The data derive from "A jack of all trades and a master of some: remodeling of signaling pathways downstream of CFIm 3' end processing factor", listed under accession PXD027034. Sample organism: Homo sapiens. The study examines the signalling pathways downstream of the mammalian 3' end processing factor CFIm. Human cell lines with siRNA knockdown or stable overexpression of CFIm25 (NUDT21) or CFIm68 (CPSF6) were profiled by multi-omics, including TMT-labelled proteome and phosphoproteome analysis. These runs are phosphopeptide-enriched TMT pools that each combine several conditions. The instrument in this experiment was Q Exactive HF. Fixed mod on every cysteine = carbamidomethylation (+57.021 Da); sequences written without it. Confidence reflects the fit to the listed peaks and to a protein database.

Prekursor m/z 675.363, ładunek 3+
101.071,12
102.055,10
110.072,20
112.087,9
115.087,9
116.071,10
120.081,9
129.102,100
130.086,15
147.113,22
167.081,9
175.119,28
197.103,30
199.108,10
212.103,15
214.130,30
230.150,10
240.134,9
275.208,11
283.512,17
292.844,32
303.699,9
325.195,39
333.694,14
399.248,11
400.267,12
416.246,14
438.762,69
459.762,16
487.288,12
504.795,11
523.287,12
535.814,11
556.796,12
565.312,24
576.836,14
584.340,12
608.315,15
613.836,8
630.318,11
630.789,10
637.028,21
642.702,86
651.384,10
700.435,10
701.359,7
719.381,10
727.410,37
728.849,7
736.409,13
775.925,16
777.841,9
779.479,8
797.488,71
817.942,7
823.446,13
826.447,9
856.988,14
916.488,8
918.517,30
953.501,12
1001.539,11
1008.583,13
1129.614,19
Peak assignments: 147.113 y1 +K; 275.208 y2 +K; 700.435 y6; 797.488 y7 +P; 399.248 y7²⁺; 1008.583 y9 +PN; 504.795 y9²⁺; 214.130 b2 +GR; 608.315 b6; 736.409 b7 +K; 129.102 y1-H2O; 130.086 y1-NH3; 779.479 y7-H2O; 856.988 y16-H3PO4²⁺; 197.103 b2-NH3; 719.381 b7-NH3; 416.246 b8-H2O²⁺; 918.517 b9-H3PO4; 459.762 b9-H3PO4²⁺; 1129.614 b11-H3PO4; 565.312 b11-H3PO4²⁺; 613.836 b12-H3PO4²⁺; 775.925 b15-H3PO4²⁺; 826.447 b16-H3PO4²⁺; 642.702 prec-H3PO4³⁺; 212.103 internal PN; 230.150 internal TK; 523.287 internal PPAEK; 651.384 internal PPNLTK; 102.055 immonium E; 112.087 immonium R-NH3
Candidate: GRPPAEKLS[+79.9663]PNPPNLTKK, very high
Molecular formula: C86H147N26O28P
Calculated monoisotopic mass: 2023.0616 Da
Protein's organism: Homo sapiens
Measured neutral mass: 2023.067 Da